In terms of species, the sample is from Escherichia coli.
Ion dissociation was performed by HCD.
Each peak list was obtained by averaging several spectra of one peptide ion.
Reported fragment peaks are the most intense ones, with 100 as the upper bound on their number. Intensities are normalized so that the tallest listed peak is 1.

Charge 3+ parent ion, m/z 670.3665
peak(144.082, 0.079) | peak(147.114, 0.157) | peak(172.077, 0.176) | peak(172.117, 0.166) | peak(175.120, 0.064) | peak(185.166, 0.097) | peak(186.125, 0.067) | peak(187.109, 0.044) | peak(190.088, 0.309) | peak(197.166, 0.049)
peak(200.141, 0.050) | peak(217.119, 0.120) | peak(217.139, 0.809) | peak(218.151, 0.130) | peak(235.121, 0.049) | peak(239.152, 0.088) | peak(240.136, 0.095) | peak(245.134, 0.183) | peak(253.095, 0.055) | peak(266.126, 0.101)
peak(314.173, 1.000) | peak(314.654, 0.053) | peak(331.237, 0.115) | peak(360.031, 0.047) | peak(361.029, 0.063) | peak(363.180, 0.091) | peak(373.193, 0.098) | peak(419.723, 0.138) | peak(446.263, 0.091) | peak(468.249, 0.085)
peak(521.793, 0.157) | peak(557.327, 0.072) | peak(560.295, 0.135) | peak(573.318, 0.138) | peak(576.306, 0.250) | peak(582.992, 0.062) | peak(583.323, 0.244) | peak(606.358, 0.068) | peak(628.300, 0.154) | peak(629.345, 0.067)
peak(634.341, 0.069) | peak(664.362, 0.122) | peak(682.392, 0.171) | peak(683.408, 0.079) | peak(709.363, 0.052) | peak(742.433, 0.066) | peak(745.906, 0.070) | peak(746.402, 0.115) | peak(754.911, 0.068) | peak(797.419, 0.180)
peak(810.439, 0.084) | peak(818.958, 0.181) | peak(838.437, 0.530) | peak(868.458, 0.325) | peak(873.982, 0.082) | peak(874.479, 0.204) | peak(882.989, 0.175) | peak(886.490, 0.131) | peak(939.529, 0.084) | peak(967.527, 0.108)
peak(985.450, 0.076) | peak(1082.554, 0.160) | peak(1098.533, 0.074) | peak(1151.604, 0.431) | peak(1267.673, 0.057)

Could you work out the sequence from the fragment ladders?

The neutral mass is 2008.078 Da for the 3+ precursor at m/z 670.3665.

From the C-terminus, the y series, with water plus one proton (19.018) as its origin:
y1 147.114: +128.096 = K
y2 218.151: +71.037 = A
y3 331.237: +113.086 = L/I
y4 446.263: +115.026 = D
y5 583.323: +137.060 = H
y6 682.392: +99.069 = V
y7 797.419: +115.027 = D
y8 868.458: +71.039 = A
y9 967.527: +99.069 = V
y10 1082.554: +115.027 = D
y12 1267.673: +185.119 = possibly G + K (order not shown)
Final y -> MH+: 741.41 = unidentified residues

b series from the N-terminal end, starting value H+ (1.007):
b2 245.134: +244.127 = possibly F + P, or L/I + M (order not shown)
b3 373.193: +128.059 = Q
b5 629.345: +256.152 = possibly K + Q (order not shown)
b6 742.433: +113.088 = L/I

From these steps alone: [244.127 Da]Q[256.152 Da]L[185.119 Da]DVADVHDLAK. Any L could be I.

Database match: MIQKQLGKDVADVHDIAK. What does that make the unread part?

MI accounts for the 244.127 gap (calc. 244.125).
KQ accounts for the 256.152 gap (calc. 256.154).
GK accounts for the 185.119 gap (calc. 185.116).
Total: 2008.078 Da calculated, 2008.078 Da from the precursor.

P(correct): 0.99
Labelled peaks: 217.139 = a2 | 868.458 = y8 | 583.323 = y5 | 874.479 = y16-NH3++ | 245.134 = b2 | 818.958 = y15++ | 797.419 = y7 | 882.989 = y16++ | 682.392 = y6 | 1082.554 = y10 | 147.114 = y1 | 521.793 = b9++ | 218.151 = y2 | 664.362 = b12++ | 746.402 = y14-NH3++ | 331.237 = y3 | 967.527 = y9 | 373.193 = b3 | 446.263 = y4 | 810.439 = y15-NH3++ | 939.529 = y17++ | 873.982 = y16-H2O++ | 745.906 = y14-H2O++ | 634.341 = y12++ | 754.911 = y14++ | 629.345 = b5 | 186.125 = int GK | 742.433 = b6 | 1267.673 = y12 | 253.095 = int HD | 200.141 = y2-H2O